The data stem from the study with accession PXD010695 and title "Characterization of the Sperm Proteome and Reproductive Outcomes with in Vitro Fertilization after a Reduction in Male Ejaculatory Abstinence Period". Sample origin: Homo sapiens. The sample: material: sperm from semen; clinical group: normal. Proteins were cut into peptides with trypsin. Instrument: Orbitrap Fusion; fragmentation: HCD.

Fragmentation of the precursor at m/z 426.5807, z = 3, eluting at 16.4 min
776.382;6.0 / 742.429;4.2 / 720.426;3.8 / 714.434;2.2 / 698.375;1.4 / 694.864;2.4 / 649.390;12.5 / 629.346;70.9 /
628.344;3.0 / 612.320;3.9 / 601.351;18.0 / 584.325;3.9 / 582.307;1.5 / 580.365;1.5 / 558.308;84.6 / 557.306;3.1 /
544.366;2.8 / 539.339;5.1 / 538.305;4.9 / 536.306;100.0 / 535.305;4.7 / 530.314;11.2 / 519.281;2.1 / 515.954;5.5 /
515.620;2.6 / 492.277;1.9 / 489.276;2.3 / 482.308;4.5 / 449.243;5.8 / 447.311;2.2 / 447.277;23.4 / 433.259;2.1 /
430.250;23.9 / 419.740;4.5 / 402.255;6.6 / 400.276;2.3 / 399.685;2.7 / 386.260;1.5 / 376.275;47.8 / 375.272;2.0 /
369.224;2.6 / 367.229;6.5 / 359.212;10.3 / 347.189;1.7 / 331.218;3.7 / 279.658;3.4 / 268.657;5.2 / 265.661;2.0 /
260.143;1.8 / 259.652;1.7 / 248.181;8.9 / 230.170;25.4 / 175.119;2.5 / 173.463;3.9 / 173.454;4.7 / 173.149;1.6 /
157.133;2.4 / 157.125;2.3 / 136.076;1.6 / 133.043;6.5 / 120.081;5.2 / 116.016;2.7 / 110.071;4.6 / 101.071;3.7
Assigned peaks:
376.275	y1
536.306	y2
268.657	y2++
649.390	y3
720.426	y4
359.212	b1
430.250	b2
558.308	b3
629.346	b4
742.429	b5
519.281	y2-NH3
260.143	y2-NH3++
612.320	b4-NH3
331.218	a1
402.255	a2
530.314	a3
601.351	a4
714.434	a5
101.071	Q immonium
133.043	C(cam) immonium
230.170	intact tag
Proposed peptides:
1) [TMT6plex]-EAQALC[Carbamidomethyl]K[TMT6plex], probability 99%
PTMs: a TMT 6/10/11-plex tag on the N-terminus, carbamidomethylation on C6 and a TMT 6/10/11-plex tag on K7
Theoretical neutral mass: 1276.7215 Da
Error: -1.0 ppm
Backbone bonds with an ion: 6 of 6
From protein: Thioredoxin domain-containing protein 3 (NME8, Q8N427)
Species: Homo sapiens
Residues whose order the peaks leave open: none